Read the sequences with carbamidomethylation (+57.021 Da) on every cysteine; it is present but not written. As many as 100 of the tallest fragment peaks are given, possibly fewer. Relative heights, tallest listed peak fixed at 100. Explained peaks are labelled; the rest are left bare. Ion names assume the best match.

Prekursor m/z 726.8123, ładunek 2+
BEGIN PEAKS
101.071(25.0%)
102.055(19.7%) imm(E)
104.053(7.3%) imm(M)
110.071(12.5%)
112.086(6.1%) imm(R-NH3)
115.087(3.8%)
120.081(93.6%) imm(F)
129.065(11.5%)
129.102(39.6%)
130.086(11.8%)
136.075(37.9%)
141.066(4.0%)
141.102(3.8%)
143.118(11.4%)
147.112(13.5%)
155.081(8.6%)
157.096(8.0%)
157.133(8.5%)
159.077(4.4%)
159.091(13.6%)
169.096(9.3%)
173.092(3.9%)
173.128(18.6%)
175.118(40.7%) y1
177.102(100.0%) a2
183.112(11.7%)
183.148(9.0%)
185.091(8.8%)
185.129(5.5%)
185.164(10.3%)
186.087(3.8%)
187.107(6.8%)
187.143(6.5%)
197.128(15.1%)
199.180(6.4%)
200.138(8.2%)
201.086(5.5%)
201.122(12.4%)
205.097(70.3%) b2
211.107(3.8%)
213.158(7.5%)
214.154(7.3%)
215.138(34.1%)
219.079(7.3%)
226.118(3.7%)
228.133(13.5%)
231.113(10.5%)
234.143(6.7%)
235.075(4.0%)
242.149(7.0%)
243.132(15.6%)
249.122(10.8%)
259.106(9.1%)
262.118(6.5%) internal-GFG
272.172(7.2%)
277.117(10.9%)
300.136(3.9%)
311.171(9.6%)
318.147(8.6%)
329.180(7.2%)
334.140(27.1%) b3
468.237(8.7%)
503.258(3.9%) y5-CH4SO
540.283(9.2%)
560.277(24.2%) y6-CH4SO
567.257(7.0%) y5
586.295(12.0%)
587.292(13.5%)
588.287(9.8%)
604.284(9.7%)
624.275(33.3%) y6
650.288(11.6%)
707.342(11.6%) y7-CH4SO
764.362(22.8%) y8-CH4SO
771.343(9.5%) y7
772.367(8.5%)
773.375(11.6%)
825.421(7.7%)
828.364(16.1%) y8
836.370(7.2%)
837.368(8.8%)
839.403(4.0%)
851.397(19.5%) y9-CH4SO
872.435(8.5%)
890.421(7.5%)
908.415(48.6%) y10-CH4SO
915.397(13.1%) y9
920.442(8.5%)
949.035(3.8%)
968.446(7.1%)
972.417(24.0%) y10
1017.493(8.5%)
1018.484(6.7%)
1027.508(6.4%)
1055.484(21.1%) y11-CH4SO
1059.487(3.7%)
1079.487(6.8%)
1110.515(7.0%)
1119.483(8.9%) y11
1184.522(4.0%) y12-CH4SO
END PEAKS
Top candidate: GFEFGSGFGGTSM(+15.99)R - 99%
Modifications: oxidation on M13 | Theoretical neutral mass: 1451.6140 Da | Bonds covered: 9 of 13 | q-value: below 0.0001 | Protein match: Chorismate synthase (PANT1444_LOCUS21661, A0A7S0NGB0) | Protein positions: 339-352 | Order not shown by the fragments: G1-F2, G10-M13

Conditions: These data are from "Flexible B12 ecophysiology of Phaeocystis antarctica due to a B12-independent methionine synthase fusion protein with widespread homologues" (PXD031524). Sample organism: Phaeocystis antarctica. Digestion: trypsin. MS used: Q Exactive.